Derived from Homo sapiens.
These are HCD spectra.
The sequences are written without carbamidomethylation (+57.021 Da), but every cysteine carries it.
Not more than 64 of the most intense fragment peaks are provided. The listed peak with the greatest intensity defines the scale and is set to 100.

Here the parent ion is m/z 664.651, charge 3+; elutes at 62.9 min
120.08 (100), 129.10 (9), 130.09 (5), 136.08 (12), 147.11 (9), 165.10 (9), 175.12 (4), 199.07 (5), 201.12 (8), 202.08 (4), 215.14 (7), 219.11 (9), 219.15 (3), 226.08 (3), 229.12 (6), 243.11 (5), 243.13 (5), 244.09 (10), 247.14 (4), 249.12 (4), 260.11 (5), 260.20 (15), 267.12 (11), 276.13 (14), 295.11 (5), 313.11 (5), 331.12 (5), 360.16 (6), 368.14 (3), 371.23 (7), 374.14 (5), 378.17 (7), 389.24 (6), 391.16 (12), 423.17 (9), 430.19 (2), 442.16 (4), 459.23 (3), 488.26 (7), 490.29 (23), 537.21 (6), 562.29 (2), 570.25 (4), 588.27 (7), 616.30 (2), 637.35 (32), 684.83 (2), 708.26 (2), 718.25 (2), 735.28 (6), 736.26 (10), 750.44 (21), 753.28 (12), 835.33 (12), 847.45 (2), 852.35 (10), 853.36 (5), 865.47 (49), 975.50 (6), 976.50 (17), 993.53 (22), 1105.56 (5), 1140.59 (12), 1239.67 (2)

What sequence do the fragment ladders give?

From precursor m/z 664.651 and charge 3+, the neutral mass comes to 1990.931 Da.

y series (read from the C-terminus; start 19.018, water plus a proton):
y1 147.11: +128.09 = K
y2 260.20: +113.09 = L/I
y3 389.24: +129.04 = E
y4 490.29: +101.05 = T
y5 637.35: +147.06 = F
y6 750.44: +113.09 = L/I
y7 865.47: +115.03 = D
y8 993.53: +128.06 = Q
y9 1140.59: +147.06 = F
y10 1239.67: +99.08 = V
Interval from the last y ion to the full peptide (MH+): 752.27 = residues not identified by this step

b ions: N-terminus first, starting mass one proton (1.007):
b2 295.11: +294.10 = a gap that could be F + M(+15.99), or M + Y
b3 423.17: +128.06 = Q
b4 537.21: +114.04 = N
b6 753.28: +216.07 = a gap that could be D + T, or E + S
b7 852.35: +99.07 = V

Putting the steps together: [gap 294.10]QN[gap 216.07]VFQDLFTELK. This is not a full sequence. L stands for leucine or isoleucine, which have the same mass.

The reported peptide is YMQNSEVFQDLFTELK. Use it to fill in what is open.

294.10: YM, 294.104 by calculation
216.07: SE, 216.075 by calculation
Whole peptide: calculated 1990.935 Da, measured 1990.931.

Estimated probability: 99%
Annotated peaks:
imm. F 120.08
y1-H2O 129.10
y1-NH3 130.09
imm. Y 136.08
y1 147.11
EV-CO internal 201.12
NS internal 202.08
EL-CO internal 215.14
VF-CO internal 219.15
EV internal 229.12
QN internal 243.11
EL internal 243.13
QD internal 244.09
VF internal 247.14
FT internal 249.12
MQ internal 260.11
y2 260.20
a2 267.12
FQ internal 276.13
b2 295.11
NSE-H2O internal 313.11
NSE internal 331.12
FTE-H2O internal 360.16
y3-H2O 371.23
FTE internal 378.17
y3 389.24
FQD internal 391.16
b3 423.17
NSEV internal 430.19
y8-H2O^2+ 488.26
y4 490.29
b4 537.21
y9-NH3^2+ 562.29
y5 637.35
b6-H2O 735.28
b6-NH3 736.26
y6 750.44
b6 753.28
b7-NH3 835.33
y7-H2O 847.45
b7 852.35
y7 865.47
y8-H2O 975.50
y8-NH3 976.50
y8 993.53
y9 1140.59
y10 1239.67